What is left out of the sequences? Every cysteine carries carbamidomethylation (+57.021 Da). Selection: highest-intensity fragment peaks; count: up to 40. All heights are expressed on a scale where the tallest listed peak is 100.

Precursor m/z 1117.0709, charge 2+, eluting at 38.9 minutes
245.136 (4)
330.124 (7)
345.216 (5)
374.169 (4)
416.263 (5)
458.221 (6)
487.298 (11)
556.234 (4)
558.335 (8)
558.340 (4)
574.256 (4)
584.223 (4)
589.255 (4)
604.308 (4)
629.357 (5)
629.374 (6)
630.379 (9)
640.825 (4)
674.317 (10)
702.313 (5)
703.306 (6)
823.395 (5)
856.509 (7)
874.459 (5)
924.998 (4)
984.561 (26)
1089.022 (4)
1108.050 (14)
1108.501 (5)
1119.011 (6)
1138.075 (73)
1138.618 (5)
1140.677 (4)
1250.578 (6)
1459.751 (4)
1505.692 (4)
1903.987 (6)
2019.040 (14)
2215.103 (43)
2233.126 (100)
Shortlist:
1) DVDGVSFTGSQGVGAQVAAAAVAR [90%]
Mods: none
Share of listed intensity explained: 49%
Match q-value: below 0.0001
Protein match: Alpha-ketoglutaric semialdehyde dehydrogenase xylA (xylA, A0A0H3C801)
Taxon: Caulobacter vibrioides
Neutral mass: 2232.127 Da
Stretches of unproven order: D1-V2, G4-V5, S6-V13, G14-A15, A21-R24
Annotated peaks: 416.263 (y4), 487.298 (y5 +A), 558.335 (y6 +A), 629.374 (y7 +A), 856.509 (y9 +QV), 984.561 (y11 +GA), 874.459 (y19²⁺), 1903.987 (y21 +GV), 2019.040 (y22 +D), 330.124 (b3 +DVD), 1505.692 (b16), 702.313 (b7-H2O), 1108.050 (parent-H2O²⁺), 2233.126 (parent), 374.169 (internal-TGSQ)

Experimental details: The origin of the sample is Caulobacter vibrioides NA1000. Experimental condition: strain: NA1000; material: whole cells. Proteolysis was carried out with trypsin. The instrument in this experiment was timsTOF Pro.